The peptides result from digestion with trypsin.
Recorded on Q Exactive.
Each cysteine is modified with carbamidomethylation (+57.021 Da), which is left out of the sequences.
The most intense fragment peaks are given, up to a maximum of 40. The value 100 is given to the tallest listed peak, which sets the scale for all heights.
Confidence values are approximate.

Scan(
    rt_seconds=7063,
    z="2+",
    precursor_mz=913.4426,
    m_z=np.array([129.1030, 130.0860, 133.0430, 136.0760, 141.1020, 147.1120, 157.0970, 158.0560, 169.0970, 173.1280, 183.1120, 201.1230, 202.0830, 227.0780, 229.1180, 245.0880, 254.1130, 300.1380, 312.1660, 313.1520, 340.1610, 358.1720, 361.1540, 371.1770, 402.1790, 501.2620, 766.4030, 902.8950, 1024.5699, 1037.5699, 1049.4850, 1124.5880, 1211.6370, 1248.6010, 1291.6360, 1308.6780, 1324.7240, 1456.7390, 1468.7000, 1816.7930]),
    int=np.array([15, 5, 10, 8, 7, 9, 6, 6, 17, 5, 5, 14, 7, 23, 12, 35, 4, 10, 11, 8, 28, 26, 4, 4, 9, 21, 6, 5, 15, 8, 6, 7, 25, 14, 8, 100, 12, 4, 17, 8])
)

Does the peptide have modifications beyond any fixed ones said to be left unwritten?
The answer is yes: carbamylation on the N-terminus.

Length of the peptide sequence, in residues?
The peptide is 16 residues long.

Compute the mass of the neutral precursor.
1824.871 Da = 2 × (m/z − 1.00728).

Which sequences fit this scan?
(carb)-NSLCPSSSNSFTQLLK
Certainty: probable, 85%
Not ruled out: none close

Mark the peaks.
y1 +K = 147.11, y9 = 1037.57, y10 +S = 1124.59, y11 +S = 1211.64, y12 +P = 1308.68, y13 +C = 1468.70, b1 +(carb)-N = 158.06, b2 +S = 245.09, b3 +L = 358.17, y1-H2O = 129.10, y1-NH3 = 130.09, y12-NH3 = 1291.64, b2-H2O = 227.08, b3-H2O = 340.16, internal SL-CO = 173.13, internal SL-H2O = 183.11, internal SL = 201.12, internal SN = 202.08, internal SLC = 361.15, internal LCP = 371.18, C(cam) immonium = 133.04

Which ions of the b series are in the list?
b1, b2 and b3.

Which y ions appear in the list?
y1, y9, y10, y11, y12 and y13.

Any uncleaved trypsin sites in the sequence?
It has none.